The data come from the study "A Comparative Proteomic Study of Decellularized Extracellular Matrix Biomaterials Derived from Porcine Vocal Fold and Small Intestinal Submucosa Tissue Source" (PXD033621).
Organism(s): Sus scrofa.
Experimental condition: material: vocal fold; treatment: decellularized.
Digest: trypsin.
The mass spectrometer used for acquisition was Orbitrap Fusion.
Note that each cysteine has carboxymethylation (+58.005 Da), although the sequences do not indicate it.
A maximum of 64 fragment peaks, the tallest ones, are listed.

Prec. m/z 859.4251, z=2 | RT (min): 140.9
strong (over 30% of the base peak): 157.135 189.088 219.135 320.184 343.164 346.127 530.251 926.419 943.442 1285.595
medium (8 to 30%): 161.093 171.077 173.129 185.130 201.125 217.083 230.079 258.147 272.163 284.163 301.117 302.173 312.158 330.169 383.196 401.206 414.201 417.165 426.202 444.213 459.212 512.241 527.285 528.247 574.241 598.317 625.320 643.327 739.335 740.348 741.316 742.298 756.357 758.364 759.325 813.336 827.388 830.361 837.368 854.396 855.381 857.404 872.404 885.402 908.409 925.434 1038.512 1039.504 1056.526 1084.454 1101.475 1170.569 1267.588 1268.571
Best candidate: AISEELDNALNDITSL 99%
PTMs: none
Calculated monoisotopic mass: 1716.8418 Da
Share of listed intensity explained: 79%
Cleavages seen: 13 of 15
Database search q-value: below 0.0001
Protein match: Tropomyosin 2 (TPM2, A0A8D0ZN20)
Species: Sus scrofa
Neutral mass: 1716.836 Da
Order taken from the database: A1-I2, S15-L16
Interpreted peaks: 219.135 [y2+], 320.184 [y3+], 185.130 [b2+], 272.163 [b3+], 401.206 [b4+], 530.251 [b5+], 643.327 [b6+], 758.364 [b7+], 872.404 [b8+], 943.442 [b9+], 1056.526 [b10+], 1170.569 [b11+], 1285.595 [b12+], 201.125 [y2-H2O+], 302.173 [y3-H2O+], 383.196 [b4-H2O+], 512.241 [b5-H2O+], 625.320 [b6-H2O+], 740.348 [b7-H2O+], 854.396 [b8-H2O+], 855.381 [b8-NH3+], 925.434 [b9-H2O+], 926.419 [b9-NH3+], 1038.512 [b10-H2O+], 1039.504 [b10-NH3+], 1267.588 [b12-H2O+], 1268.571 [b12-NH3+], 157.135 [a2+], 161.093 [internal TS-CO], 171.077 [internal TS-H2O], 189.088 [internal TS], 217.083 [internal SE], 230.079 [internal DN], 301.117 [internal DNA], 312.158 [internal ISE-H2O], 330.169 [internal ISE], 343.164 [internal LDN], 346.127 [internal SEE], 414.201 [internal LDNA], 444.213 [internal NDIT], 459.212 [internal ISEE]